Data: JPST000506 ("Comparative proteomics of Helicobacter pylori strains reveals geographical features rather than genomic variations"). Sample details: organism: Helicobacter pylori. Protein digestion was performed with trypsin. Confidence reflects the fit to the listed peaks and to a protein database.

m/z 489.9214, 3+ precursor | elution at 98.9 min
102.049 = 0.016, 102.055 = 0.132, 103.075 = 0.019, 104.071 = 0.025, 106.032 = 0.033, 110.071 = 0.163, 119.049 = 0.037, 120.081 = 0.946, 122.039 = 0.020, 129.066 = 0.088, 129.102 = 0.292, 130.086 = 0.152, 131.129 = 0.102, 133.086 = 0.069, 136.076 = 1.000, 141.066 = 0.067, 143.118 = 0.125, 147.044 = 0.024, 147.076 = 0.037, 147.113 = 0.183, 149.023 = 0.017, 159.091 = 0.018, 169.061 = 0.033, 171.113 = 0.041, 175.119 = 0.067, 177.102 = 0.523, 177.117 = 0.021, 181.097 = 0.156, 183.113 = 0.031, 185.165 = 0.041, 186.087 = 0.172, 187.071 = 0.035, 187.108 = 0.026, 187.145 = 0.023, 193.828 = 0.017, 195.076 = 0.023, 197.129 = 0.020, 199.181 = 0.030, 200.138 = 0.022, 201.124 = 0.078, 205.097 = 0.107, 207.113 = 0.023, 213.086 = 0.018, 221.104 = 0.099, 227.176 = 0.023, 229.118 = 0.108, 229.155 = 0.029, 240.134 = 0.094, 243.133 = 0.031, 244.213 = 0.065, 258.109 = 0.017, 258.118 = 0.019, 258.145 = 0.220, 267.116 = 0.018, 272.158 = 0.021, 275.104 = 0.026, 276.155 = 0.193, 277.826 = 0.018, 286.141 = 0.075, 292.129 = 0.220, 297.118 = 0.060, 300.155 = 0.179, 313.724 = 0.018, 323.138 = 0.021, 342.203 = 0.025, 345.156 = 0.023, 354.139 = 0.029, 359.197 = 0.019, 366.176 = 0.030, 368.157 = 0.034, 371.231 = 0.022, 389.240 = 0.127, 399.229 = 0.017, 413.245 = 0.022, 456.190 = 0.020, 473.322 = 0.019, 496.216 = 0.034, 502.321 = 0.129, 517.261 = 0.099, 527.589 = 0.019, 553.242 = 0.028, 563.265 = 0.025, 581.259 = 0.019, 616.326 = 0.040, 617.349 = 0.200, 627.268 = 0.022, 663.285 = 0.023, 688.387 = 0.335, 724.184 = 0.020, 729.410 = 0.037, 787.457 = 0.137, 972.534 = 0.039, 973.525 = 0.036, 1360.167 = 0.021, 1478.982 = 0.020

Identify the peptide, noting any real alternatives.
GFYQGQVADLIEK (near certain, 99%)

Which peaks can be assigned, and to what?
imm(E) 102.055 | imm(F) 120.081 | y(1)-H2O 129.102 | y(1)-NH3 130.086 | imm(Y) 136.076 | int(VA-CO) 143.118 | y(1) 147.113 | int(VA) 171.113 | a(2) 177.102 | int(QG) 186.087 | int(AD) 187.071 | int(LI-CO) 199.181 | int(DL-CO) 201.124 | b(2) 205.097 | int(LI) 227.176 | int(DL) 229.118 | int(IE) 243.133 | y(2)-H2O 258.145 | y(2) 276.155 | int(VAD) 286.141 | int(YQ) 292.129 | int(ADL) 300.155 | int(DLI) 342.203 | b(3) 368.157 | y(3)-H2O 371.231 | y(3) 389.240 | b(4) 496.216 | y(4) 502.321 | b(5) 553.242 | y(5) 617.349 | b(6)-H2O 663.285 | y(6) 688.387 | y(7) 787.457 | y(9) 972.534

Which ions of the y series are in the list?
y1, y2, y3, y4, y5, y6, y7 and y9.

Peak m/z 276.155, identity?
That peak, m/z 276.155, is y(2): the last 2 residues (EK), charge 1+.